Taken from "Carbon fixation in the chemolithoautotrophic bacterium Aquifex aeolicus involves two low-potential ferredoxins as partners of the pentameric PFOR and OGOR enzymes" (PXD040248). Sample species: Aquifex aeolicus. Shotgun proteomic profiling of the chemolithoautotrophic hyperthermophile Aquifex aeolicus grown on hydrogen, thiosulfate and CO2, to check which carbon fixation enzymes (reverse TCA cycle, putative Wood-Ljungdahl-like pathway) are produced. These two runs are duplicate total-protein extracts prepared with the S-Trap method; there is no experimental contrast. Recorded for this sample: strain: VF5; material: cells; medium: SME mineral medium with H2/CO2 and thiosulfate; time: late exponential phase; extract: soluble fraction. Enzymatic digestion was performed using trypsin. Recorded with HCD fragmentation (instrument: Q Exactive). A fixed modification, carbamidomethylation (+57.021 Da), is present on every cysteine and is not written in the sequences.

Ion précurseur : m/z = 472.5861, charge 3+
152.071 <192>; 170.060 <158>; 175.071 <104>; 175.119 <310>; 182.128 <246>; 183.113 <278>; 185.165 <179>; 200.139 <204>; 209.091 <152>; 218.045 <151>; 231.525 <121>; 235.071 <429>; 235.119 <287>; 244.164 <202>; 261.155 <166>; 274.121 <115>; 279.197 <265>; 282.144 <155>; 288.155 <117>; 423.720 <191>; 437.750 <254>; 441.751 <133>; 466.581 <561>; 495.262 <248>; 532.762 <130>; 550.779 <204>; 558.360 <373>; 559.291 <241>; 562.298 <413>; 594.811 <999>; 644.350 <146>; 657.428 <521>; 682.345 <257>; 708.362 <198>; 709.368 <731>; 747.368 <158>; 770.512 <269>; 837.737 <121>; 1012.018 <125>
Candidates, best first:
  QVAQDMADILRR - 0.99
Formula: C58H102N20O19S
Calculated monoisotopic mass: 1414.7351 Da
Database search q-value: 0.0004
Protein match: Fructose-1,6-bisphosphate aldolase/phosphatase (fbp, O67659)
Protein positions: 320-331
Precursor neutral mass: 1414.736 Da
Residues the ladder does not order: M6-D8, I9-R11
Annotation: 175.119 (y1) | 200.139 (a2) | 279.197 (y4++) | 282.144 (b3-NH3) | 437.750 (y7++) | 466.581 (prec-H2O+++) | 495.262 (y8++) | 550.779 (y9-NH3++) | 559.291 (y9++) | 594.811 (y10++) | 644.350 (y11++)
Likely interfering peptide: SSLVNAILK [z=2] - 175.071 (b2) | 288.155 (b3) | 558.360 (y5) | 657.428 (y6) | 770.512 (y7)